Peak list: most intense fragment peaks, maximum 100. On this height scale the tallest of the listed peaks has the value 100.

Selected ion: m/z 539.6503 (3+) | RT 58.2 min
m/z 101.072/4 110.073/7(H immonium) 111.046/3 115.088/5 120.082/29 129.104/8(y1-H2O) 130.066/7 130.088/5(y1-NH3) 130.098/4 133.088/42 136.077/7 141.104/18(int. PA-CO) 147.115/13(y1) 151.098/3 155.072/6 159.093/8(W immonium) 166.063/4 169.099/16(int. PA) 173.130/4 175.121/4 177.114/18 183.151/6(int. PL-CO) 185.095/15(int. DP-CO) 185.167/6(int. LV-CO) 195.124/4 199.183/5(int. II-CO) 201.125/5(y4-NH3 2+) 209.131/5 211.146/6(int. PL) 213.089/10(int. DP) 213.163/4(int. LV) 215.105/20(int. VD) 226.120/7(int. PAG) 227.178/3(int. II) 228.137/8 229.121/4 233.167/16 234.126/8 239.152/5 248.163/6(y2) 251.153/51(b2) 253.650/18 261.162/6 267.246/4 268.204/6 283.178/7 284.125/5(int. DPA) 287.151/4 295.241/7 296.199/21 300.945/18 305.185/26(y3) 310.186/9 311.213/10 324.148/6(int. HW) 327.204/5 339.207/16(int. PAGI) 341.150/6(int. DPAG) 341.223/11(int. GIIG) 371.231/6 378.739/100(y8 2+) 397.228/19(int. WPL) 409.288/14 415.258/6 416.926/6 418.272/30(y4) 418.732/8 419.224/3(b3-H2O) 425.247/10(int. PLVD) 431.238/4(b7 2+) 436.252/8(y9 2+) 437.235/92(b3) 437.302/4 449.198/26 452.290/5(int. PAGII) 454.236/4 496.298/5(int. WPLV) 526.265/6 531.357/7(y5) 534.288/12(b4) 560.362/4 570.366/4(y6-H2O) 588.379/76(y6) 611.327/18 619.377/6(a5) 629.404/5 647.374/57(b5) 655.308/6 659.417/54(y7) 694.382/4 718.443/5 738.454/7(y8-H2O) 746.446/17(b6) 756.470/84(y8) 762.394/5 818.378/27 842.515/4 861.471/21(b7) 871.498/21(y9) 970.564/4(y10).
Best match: LHWPLVDPAGIIGTK, probability 0.99
Formula: C77H121N19O19 | Theoretical neutral mass: 1615.9086 Da | Error: +12.6 ppm | Bonds covered: 13 of 14 | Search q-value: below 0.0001 | Neutral mass: 1615.929 Da

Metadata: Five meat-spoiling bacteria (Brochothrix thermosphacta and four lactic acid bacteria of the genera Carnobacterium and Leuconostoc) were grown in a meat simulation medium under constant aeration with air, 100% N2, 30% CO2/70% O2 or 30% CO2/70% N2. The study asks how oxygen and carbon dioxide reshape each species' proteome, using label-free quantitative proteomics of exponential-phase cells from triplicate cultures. Sample details: material: bacterial cells; medium: meat simulation medium; time: exponential growth phase. Proteins were subjected to digestion with trypsin. The mass spectrometer used was Q Exactive HF-X, with HCD as the fragmentation method.